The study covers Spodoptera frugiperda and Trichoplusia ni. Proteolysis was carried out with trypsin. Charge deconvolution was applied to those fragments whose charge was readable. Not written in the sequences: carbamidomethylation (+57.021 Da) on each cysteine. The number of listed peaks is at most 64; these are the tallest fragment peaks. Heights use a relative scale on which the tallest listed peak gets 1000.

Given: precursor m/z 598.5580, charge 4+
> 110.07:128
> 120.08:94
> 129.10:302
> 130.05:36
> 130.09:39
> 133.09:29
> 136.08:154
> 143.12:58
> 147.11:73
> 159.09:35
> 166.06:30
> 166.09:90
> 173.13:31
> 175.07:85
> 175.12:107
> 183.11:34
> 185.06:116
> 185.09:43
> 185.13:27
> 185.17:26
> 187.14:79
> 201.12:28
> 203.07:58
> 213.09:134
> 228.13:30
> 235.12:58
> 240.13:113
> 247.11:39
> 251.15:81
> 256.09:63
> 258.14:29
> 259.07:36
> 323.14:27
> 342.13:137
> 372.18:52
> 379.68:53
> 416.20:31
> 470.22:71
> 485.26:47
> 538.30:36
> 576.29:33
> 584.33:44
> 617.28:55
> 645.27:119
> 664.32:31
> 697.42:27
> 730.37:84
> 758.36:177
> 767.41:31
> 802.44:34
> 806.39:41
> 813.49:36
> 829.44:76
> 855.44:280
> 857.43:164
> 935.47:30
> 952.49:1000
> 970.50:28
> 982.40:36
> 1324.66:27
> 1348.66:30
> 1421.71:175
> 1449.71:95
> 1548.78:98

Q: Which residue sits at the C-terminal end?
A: Arginine, i.e. R.

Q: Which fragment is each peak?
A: 175.12: y1 +R, 538.30: y4 +YVT, 855.44: y7 +PGY, 952.49: y8 +P, 1324.66: y11 +DEK, 1421.71: y12 +P, 203.07: b2 +DS, 645.27: b6, 323.14: b6++, 758.36: b7 +L, 379.68: b7++, 857.43: b8 +V, 185.06: b2-H2O, 256.09: b3-H2O, 175.07: a2, 617.28: a6, 730.37: a7, 829.44: a8, 173.13: internal-VT-CO, 183.11: internal-VT-H2O, 185.09: internal-PD-CO, 201.12: internal-VT, 213.09: internal-PD, 235.12: internal-PH, 240.13: internal-EK-H2O, 251.15: internal-HL, 258.14: internal-EK, 342.13: internal-PDE, 372.18: internal-PHH, 470.22: internal-PDEK, 485.26: internal-PHHL, 584.33: internal-PHHLV, 697.42: internal-PHHLVL, 110.07: H immonium, 136.08: Y immonium

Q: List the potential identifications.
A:
1. DSAPHHLVLPDEKPPGYYVTR, high, 99%

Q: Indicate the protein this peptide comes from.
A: E3 ubiquitin-protein ligase (LOC118281573, A0A9R0EBW5, Spodoptera frugiperda), residues 2028 to 2048 (other genes whose proteins hold it: 2).

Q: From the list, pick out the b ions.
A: b2, b6, b7 and b8.

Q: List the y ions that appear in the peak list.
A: y1, y4, y7, y8, y11 and y12.